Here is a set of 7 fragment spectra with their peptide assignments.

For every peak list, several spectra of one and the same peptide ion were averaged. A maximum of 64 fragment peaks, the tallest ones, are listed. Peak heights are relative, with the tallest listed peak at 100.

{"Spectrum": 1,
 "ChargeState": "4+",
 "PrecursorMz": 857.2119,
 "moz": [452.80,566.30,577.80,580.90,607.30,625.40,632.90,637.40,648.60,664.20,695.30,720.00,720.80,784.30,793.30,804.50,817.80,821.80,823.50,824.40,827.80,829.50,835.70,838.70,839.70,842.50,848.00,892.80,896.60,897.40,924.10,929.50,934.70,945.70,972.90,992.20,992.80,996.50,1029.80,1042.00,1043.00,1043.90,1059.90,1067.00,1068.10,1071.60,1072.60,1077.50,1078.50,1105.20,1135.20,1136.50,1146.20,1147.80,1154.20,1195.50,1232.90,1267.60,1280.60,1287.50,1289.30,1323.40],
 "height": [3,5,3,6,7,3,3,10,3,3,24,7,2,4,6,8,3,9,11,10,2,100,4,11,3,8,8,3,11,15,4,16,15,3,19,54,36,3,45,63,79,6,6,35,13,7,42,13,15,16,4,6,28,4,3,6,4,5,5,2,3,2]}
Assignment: LPELGDIIGQVHAPEYISQVLSGWKPFYLR
Match probability: 99%
Calculated monoisotopic mass: 3424.8183 Da
Share of listed intensity explained: 46%
Order not fixed by the main ion series: I7-V11, P14-E15, Y16-W24, K25-F27, Y28-R30
Fragment ions: {"y(6)": 823.50, "y(15)^2+": 929.50, "y(17)^2+": 1042.00, "y(18)^2+": 1077.50, "y(19)^2+": 1146.20, "y(24)^3+": 934.70, "y(25)^3+": 972.90, "y(26)^3+": 992.20, "y(27)^3+": 1029.80, "y(28)^3+": 1072.60, "y(29)^3+": 1105.20, "b(6)": 625.40, "b(27)^3+": 992.80, "b(6)-18": 607.30, "y(5) or y(17)^3+": 695.30}

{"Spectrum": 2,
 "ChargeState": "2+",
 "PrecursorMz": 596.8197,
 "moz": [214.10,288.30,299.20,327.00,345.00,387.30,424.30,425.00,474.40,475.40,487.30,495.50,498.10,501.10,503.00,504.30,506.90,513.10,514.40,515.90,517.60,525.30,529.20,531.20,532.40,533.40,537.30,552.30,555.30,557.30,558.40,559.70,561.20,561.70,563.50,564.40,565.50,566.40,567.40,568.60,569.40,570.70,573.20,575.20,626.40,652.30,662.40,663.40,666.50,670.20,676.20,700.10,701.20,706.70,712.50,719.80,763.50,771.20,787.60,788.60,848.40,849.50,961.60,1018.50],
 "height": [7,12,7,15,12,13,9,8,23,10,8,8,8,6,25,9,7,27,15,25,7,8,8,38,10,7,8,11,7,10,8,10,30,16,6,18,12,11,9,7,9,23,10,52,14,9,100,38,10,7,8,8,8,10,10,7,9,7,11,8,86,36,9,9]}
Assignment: SGSLWSTSVLR
Match probability: 99%
Calculated monoisotopic mass: 1191.6248 Da
Share of listed intensity explained: 51%
Order not fixed by the main ion series: S1-S3, V9-L10
Fragment ions: {"y(3)": 387.30, "y(4)": 474.40, "y(5)": 575.20, "y(6)": 662.40, "y(7)": 848.40, "y(7)^2+": 425.00, "y(8)": 961.60, "b(4)": 345.00, "b(5)": 531.20, "b(10)": 1018.50, "y(5)-18": 557.30, "b(3)-18": 214.10, "b(4)-18": 327.00, "b(5)-18": 513.10, "b(7)-18": 701.20, "y(2) or y(5)^2+": 288.30, "y(6) isotope": 663.40, "y(7) isotope": 849.50}

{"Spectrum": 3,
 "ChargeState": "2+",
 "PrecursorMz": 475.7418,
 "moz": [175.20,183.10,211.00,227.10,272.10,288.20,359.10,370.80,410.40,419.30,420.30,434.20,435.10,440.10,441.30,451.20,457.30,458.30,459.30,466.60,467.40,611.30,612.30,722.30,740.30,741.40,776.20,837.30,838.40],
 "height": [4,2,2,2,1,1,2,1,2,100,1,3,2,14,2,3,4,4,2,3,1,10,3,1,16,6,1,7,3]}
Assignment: LPEC(+57.02)YIR
Match probability: 99%
Calculated monoisotopic mass: 949.4691 Da
Share of listed intensity explained: 79%
Order not fixed by the main ion series: none
Fragment ions: {"y(1)": 175.20, "y(2)": 288.20, "y(3)": 451.20, "y(4)": 611.30, "y(5)": 740.30, "y(6)": 837.30, "y(6)^2+": 419.30, "b(2)": 211.00, "y(3)-17": 434.20, "y(5)-18": 722.30, "a(2)": 183.10, "y(4) isotope": 612.30, "y(5) isotope": 741.40, "y(6) isotope": 838.40}

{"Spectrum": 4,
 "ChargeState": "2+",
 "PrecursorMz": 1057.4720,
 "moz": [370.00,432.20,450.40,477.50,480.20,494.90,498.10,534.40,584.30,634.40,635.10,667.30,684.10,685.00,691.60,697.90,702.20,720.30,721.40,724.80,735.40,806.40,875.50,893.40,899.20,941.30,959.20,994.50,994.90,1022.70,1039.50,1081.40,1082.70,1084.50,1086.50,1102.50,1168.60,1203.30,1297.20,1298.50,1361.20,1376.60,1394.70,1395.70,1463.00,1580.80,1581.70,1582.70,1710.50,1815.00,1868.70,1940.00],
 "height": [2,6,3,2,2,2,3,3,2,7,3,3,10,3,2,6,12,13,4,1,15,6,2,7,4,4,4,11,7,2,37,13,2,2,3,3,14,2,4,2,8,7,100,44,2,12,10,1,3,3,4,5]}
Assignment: SETSEGEPESSTSATTTSVAR
Match probability: 99%
Calculated monoisotopic mass: 2112.9295 Da
Share of listed intensity explained: 70%
Order not fixed by the main ion series: S1-T3, S4-E5, G6-E7, P8-E9, S18-V19
Fragment ions: {"y(4)": 432.20, "y(6)": 634.40, "y(7)": 735.40, "y(8)": 806.40, "y(9)": 893.40, "y(10)": 994.50, "y(10)^2+": 498.10, "y(11)": 1081.40, "y(12)": 1168.60, "y(14)": 1394.70, "y(14)^2+": 697.90, "y(16)": 1580.80, "y(18)^2+": 899.20, "b(5)": 534.40, "b(7)": 720.30, "b(19)": 1868.70, "b(20)": 1940.00, "y(9)-18": 875.50, "y(14)-18": 1376.60, "b(7)-18": 702.20, "b(11)-18": 1102.50, "b(12)-18": 1203.30, "b(7) isotope": 721.40, "y(14) isotope": 1395.70}

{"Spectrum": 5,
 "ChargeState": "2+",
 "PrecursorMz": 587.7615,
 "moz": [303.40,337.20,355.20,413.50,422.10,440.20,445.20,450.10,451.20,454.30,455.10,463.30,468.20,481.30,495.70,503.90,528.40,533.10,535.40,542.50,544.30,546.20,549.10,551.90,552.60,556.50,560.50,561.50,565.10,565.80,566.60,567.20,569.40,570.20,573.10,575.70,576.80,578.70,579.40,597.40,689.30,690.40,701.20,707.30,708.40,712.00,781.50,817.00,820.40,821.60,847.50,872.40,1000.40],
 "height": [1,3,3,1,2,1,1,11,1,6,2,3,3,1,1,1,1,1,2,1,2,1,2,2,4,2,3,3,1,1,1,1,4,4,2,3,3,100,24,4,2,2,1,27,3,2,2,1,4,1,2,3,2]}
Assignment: Q(-17.03)GVSLEDC(+57.02)QR
Match probability: 99%
Calculated monoisotopic mass: 1173.5084 Da
Share of listed intensity explained: 63%
Order not fixed by the main ion series: Q1-V3
Fragment ions: {"y(3)": 463.30, "y(5)": 707.30, "y(6)": 820.40, "y(7)^2+": 454.30, "b(4)": 355.20, "b(5)": 468.20, "b(6)": 597.40, "b(8)": 872.40, "b(9)": 1000.40, "y(5)-18": 689.30, "b(4)-18": 337.20, "a(6)": 569.40, "precursor-18^2+": 578.70, "y(5) isotope": 708.40, "y(6) isotope": 821.60}

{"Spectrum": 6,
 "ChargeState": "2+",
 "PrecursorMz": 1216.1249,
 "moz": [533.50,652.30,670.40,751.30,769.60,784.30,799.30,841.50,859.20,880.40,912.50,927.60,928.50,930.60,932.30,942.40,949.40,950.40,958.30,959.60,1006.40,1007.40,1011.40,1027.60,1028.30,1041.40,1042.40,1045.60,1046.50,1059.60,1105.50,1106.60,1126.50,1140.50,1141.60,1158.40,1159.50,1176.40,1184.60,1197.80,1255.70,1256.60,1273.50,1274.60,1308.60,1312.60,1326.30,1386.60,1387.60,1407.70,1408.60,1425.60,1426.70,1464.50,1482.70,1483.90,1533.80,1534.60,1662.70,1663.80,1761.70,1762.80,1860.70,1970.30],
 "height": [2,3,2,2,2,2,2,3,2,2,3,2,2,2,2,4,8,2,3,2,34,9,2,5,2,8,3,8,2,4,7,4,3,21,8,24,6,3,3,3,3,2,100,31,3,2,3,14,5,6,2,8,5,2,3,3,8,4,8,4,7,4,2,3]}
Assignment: LGAEVTVVEFLPAVGGPM(+15.99)DADISK
Match probability: 99%
Calculated monoisotopic mass: 2430.2352 Da
Share of listed intensity explained: 81%
Order not fixed by the main ion series: L1-T6, G16-K24
Fragment ions: {"y(9)": 949.40, "y(10)": 1006.40, "y(11)": 1105.50, "y(12)": 1176.40, "y(13)": 1273.50, "y(14)": 1386.60, "y(15)": 1533.80, "y(16)": 1662.70, "y(17)": 1761.70, "y(18)": 1860.70, "b(7)": 670.40, "b(10)": 1045.60, "b(12)": 1255.70, "b(14)": 1425.60, "b(15)": 1482.70, "y(9)-17": 932.30, "b(7)-18": 652.30, "b(8)-18": 751.30, "b(9)-18": 880.40, "b(10)-18": 1027.60, "b(11)-18": 1140.50, "b(13)-18": 1308.60, "b(14)-18": 1407.70, "b(11) or y(12)-18": 1158.40, "y(9) isotope": 950.40, "y(10) isotope": 1007.40, "b(10) isotope": 1046.50, "y(11) isotope": 1106.60, "b(11)-18 isotope": 1141.60, "y(13) isotope": 1274.60, "y(14) isotope": 1387.60, "b(14)-18 isotope": 1408.60, "b(14) isotope": 1426.70, "y(16) isotope": 1663.80, "y(17) isotope": 1762.80}

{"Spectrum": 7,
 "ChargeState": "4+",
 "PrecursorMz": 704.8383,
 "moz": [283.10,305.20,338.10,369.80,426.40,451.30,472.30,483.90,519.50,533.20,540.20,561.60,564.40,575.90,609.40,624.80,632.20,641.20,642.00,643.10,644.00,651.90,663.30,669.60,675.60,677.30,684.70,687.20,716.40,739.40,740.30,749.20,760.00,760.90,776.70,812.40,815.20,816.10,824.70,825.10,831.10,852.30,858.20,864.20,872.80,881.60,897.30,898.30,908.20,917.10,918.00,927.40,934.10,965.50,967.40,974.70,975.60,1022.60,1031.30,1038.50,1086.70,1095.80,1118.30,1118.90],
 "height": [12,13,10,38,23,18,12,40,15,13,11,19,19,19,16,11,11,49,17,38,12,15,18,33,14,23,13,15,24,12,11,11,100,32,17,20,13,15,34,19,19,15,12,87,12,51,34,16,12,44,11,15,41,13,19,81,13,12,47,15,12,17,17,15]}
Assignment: QVVYHELDANESFYGHDTFLIYR
Match probability: 99%
Calculated monoisotopic mass: 2815.3242 Da
Share of listed intensity explained: 39%
Order not fixed by the main ion series: Q1-H5, Y14-H16, T18-F19, Y22-R23
Fragment ions: {"y(2)": 338.10, "y(3)": 451.30, "y(4)": 564.40, "y(6)": 812.40, "y(7)": 927.40, "y(10)^2+": 643.10, "y(11)^2+": 716.40, "y(12)^2+": 760.00, "y(13)^2+": 824.70, "y(14)^2+": 881.60, "y(15)^2+": 917.10, "y(16)^2+": 974.70, "y(17)^2+": 1031.30, "y(18)^2+": 1095.80, "b(5)-18": 609.40, "b(6)-17": 739.40, "b(8)-17": 967.40, "b(9)-17": 1038.50}

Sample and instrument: Organism(s): Schizosaccharomyces pombe. Tandem mass spectra were obtained by CID. Low-resolution MS/MS; allow 0.5 m/z on fragment masses.